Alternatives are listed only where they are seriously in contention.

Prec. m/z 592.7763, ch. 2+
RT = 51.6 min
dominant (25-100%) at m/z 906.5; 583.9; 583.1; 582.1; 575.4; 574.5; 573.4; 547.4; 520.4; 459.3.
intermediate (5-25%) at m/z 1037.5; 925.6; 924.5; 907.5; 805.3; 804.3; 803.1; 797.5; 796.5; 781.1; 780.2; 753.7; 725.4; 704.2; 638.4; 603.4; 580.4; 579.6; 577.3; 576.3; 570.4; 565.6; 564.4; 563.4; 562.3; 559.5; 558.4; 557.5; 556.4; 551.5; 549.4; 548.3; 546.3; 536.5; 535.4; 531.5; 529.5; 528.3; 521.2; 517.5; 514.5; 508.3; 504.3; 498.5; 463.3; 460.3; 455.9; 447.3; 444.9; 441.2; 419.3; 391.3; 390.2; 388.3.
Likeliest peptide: GSDGAASSYQLK picked at isotope +1 (very likely, 85%)
Mods: none | Backbone bonds with an ion: 5 of 11 | Protein: Dynactin subunit 1 (DCTN1, Q14203) | Residues: 350-361 | Taxon: Homo sapiens | Neutral mass: 1183.538 Da (M+1 peak) | Order not fixed by the main ion series: G1-S2, D3-A6, Y9-L11
Ion assignments: parent-H2O++ at 583.1, b6 at 459.3, y10++ at 520.4, b10-H2O or y9-H2O at 906.5, y7 or b9 at 796.5, y6 at 725.4, b5 or y3 at 388.3, b7 at 546.3, b10 or y9 at 924.5, b6 isotope at 460.3, b7-H2O at 528.3, y5 at 638.4, y4 at 551.5, b6-H2O at 441.2, b11 at 1037.5

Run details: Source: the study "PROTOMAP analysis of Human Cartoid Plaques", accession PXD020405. The sample analysed here came from Homo sapiens. Experimental condition: material: carotid atherosclerotic plaque tissue; clinical group: carotid atherosclerosis; method: SDS-PAGE in-gel tryptic digest, label-free LC-MS/MS; fraction: gel band 4. Proteins were proteolysed with trypsin. The peptide ions were fragmented by CID. Fragments were measured at unit resolution, so match them within 0.5 m/z.